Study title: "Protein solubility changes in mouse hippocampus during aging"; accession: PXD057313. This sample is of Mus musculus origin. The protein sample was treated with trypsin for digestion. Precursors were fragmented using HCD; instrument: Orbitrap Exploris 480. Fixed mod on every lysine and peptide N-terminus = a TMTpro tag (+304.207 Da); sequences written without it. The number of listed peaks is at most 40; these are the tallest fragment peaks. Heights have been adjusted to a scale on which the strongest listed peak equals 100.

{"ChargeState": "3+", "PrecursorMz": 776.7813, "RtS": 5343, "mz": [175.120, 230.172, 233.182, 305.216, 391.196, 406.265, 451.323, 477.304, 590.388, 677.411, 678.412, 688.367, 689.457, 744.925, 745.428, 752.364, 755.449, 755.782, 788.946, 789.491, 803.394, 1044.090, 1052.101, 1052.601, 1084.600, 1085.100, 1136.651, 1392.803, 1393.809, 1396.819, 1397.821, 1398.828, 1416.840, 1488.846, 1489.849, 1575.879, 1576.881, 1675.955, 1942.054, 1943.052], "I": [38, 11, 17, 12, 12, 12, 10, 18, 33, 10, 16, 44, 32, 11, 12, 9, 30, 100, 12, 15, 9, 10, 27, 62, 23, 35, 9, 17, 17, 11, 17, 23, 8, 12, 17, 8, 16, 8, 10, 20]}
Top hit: TALVSPGKVDLM[Oxidation]TSER (probable, 90%)
Theoretical neutral mass: 2327.3016 Da
Share of listed intensity explained: 35%
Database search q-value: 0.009
Protein: G protein-regulated inducer of neurite outgrowth 1 (Gprin1, Q3UNH4)
Location: 515-530
Organism: Mus musculus
Measured neutral mass: 2327.322 Da
Stretches of unproven order: S5-D10, L11-T13, S14-E15
Marked peaks: 175.120 (y1 +R), 391.196 (y3 +SE), 752.364 (y6 +LM[Oxidation]T), 406.265 (b1 +T), 477.304 (b2 +A), 590.388 (b3 +L), 689.457 (b4 +V), 688.367 (y6-CH4SO), 803.394 (y7-CH4SO), 1488.846 (y11-CH4SO), 1575.879 (y12-CH4SO), 755.449 (precursor-CH4SO+++), 305.216 (intact tag), 1489.849 (y11-CH4SO M+1)